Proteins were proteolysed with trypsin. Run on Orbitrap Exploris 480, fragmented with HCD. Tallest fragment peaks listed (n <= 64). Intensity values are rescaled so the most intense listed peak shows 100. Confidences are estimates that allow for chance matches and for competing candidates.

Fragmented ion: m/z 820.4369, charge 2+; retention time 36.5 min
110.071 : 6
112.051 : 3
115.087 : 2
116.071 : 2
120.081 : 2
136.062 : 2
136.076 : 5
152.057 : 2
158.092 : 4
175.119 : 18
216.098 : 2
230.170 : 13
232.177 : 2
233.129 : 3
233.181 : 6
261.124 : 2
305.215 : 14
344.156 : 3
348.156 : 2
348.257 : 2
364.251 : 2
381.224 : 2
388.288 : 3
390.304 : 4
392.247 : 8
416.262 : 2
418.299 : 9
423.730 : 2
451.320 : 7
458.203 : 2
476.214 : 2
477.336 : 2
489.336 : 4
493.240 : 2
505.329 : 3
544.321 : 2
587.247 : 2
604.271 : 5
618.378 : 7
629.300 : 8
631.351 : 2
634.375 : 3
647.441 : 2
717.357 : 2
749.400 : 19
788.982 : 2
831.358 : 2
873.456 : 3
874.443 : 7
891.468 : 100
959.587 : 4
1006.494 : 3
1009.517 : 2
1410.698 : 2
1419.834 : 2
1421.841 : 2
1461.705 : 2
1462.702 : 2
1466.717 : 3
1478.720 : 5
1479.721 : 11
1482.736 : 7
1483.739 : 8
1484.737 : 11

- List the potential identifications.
  1) [TMTpro]-SLEDPYSQQIR (confident, 99%)

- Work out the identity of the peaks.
  136.076 -> Y immonium, 158.092 -> y1-NH3, 175.119 -> y1, 216.098 -> SQ internal, 233.129 -> PY-CO internal, 261.124 -> PY internal, 305.215 -> intact tag, 344.156 -> SQQ internal, 348.156 -> PYS internal, 364.251 -> a1, 392.247 -> b1, 416.262 -> y3, 476.214 -> PYSQ internal, 477.336 -> a2, 505.329 -> b2, 544.321 -> y4, 604.271 -> PYSQQ internal, 631.351 -> y5, 634.375 -> b3, 717.357 -> PYSQQI internal, 749.400 -> b4, 873.456 -> y7-H2O, 874.443 -> y7-NH3, 891.468 -> y7, 1006.494 -> y8, 1009.517 -> b6

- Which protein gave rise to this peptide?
  Integrator complex subunit 7 (INTS7, Q9NVH2), residues 930 to 940.

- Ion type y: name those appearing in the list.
  y1, y3, y4, y5, y7 and y8.

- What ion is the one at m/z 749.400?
  The signal at m/z 749.400 corresponds to b4, namely the first 4 residues (SLED), charge 1+.